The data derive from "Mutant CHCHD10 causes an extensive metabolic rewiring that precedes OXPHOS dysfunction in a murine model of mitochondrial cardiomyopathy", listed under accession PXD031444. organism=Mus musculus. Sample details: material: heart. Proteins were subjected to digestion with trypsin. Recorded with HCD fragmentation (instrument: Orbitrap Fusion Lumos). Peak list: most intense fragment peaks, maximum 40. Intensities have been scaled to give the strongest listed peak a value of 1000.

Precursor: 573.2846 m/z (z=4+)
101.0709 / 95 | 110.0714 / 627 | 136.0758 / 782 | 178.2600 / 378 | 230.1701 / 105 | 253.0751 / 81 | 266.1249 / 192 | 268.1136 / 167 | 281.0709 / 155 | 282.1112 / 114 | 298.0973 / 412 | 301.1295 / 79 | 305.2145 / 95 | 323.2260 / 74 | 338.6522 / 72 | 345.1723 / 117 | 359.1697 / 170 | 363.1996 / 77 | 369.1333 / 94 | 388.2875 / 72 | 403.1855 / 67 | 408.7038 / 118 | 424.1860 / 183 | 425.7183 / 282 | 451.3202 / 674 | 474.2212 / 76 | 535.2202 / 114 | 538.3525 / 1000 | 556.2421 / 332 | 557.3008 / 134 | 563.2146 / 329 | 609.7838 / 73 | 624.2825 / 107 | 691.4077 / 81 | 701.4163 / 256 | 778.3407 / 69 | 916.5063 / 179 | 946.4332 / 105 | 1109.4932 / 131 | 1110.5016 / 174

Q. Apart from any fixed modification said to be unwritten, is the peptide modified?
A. Yes - carbamidomethylation on C1 and a TMTpro tag on K18.

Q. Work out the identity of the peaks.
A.
| m/z | ion |
|---|---|
| 451.3202 | y1 |
| 538.3525 | y2 |
| 701.4163 | y3 |
| 916.5063 | y6 |
| 298.0973 | b2 |
| 369.1333 | b3 |
| 563.2146 | b5 |
| 282.1112 | b5++ |
| 338.6522 | b6++ |
| 424.1860 | b8++ |
| 946.4332 | b9 |
| 1109.4932 | b10 |
| 535.2202 | a5 |
| 266.1249 | int. HQ |
| 301.1295 | int. YH |
| 403.1855 | int. HAGH |
| 101.0709 | imm Q |
| 110.0714 | imm H |
| 136.0758 | imm Y |
| 305.2145 | intact tag |
| 1110.5016 | b10 13C |

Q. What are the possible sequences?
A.
1. C[Carbamidomethyl]HAGHLNGVYHQGGTYSK[TMTpro] 99%

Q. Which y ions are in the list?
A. y1, y2, y3 and y6.

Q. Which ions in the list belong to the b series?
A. b2, b3, b5, b6, b8, b9 and b10.